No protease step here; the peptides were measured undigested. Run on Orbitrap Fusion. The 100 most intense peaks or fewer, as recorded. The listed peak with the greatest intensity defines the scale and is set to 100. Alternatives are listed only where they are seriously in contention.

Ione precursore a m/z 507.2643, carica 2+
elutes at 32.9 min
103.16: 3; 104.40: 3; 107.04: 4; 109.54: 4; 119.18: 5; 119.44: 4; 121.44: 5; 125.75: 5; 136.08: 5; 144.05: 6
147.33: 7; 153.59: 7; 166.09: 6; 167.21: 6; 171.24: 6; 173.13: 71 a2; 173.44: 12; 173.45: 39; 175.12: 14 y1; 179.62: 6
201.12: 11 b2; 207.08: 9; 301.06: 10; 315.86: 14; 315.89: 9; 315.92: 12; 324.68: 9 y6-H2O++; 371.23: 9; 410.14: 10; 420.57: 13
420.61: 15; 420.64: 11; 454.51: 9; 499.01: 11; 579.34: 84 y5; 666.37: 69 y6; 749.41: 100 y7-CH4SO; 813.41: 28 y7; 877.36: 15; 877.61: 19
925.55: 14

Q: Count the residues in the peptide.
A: Residue count: 9.

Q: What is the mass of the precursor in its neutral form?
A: 1012.514 Da, found by subtracting 1.00728 from the m/z and multiplying the difference by 2.

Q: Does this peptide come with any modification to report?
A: Yes, the peptide is modified: oxidation on M3.

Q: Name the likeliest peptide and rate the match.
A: SIM(+15.99)SPGHLR
Confidence: firm, 98%

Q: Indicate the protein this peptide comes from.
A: Protein furry homolog (FRY, Q5TBA9), residues 929 to 937.

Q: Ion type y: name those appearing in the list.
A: y1, y5, y6 and y7.